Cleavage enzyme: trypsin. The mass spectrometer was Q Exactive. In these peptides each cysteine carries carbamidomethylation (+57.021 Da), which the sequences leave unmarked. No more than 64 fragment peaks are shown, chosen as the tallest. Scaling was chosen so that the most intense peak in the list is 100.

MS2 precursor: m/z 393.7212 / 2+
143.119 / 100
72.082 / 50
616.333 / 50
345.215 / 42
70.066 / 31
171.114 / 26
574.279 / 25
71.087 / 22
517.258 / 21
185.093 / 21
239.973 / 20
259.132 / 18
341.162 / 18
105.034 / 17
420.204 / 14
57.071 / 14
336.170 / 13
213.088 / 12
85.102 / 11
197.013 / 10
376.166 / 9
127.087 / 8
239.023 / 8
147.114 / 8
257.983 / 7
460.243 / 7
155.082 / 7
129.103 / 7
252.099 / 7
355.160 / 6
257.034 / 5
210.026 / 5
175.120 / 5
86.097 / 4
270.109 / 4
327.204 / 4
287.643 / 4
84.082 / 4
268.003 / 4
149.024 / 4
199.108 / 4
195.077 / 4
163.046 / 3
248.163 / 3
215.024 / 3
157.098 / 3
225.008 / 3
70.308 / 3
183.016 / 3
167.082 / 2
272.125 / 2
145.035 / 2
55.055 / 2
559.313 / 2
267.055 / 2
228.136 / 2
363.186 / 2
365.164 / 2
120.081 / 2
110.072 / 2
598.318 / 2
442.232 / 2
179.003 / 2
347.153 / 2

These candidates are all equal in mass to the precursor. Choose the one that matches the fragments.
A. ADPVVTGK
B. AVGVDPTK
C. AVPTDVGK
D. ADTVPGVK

Pick B, AVGVDPTK. b and y ion matches: 1 for A, 10 for B, 3 for C and 1 for D.

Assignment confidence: 99%
Fragment annotation:
m/z 147.11: y1
m/z 248.16: y2
m/z 345.22: y3
m/z 460.24: y4
m/z 559.31: y5
m/z 616.33: y6
m/z 171.11: b2
m/z 228.14: b3
m/z 327.20: b4
m/z 442.23: b5
m/z 129.10: y1-H2O
m/z 598.32: y6-H2O
m/z 143.12: a2
m/z 157.10: int. VG
m/z 199.11: int. PT
m/z 272.13: int. GVD
m/z 70.07: imm. P
m/z 72.08: imm. V
m/z 84.08: imm. K-NH3
Probable second peptide in the scan: DPGPGGMR, 2+, precursor 393.68. Ions: y1 175.12, b2 213.09, b3 270.11, y3 363.19, y4 420.20, y5 517.26, y6 574.28